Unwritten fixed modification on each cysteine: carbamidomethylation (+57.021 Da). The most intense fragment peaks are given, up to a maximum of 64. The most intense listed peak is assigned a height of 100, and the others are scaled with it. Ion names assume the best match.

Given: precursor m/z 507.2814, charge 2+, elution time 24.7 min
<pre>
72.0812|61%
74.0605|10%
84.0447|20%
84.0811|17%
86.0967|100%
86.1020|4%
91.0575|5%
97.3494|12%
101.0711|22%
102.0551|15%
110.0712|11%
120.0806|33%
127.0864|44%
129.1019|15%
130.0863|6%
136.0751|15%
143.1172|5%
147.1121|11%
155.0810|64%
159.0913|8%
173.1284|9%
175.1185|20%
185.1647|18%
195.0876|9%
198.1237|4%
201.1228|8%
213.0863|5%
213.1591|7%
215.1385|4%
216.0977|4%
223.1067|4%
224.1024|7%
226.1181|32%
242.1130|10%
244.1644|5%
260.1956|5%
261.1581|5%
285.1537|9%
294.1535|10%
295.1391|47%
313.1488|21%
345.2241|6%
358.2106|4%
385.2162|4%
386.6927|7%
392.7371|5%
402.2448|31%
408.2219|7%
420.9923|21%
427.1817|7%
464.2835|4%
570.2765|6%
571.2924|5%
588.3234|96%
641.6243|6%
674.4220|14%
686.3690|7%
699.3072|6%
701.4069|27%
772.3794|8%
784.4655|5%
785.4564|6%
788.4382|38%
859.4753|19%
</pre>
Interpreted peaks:
- y_1 +R, 175.12
- y_3 +GL, 345.22
- y_4 +G, 402.24
- y_5 +W, 588.32
- y_6 +I, 701.41
- y_7 +S, 788.44
- y_8 +A, 859.48
- b_2 +[Delta:H(2)C(2)]-AG, 155.08
- b_3 +A, 226.12
- b_4 +S, 313.15
- y_4-NH3, 385.22
- y_5-NH3, 571.29
- b_4-H2O, 295.14
- b_5-H2O, 408.22
- a_2, 127.09
- a_3, 198.12
- a_4, 285.15
- internal-SI-CO, 173.13
- internal-SI, 201.12
- internal-GAS, 216.10
- imm L/I, 86.10
- imm W, 159.09
Likeliest peptide: [Delta:H(2)C(2)]-AGASIWGGLR [very likely]
Calculated monoisotopic mass: 1012.5454 Da; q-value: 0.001

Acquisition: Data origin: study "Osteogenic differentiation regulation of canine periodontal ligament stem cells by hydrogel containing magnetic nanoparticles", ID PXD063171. Material from Canis lupus lupus was analysed. Sample conditions: material: periodontal ligament stem cells. The protease used was trypsin. The instrument was Q Exactive.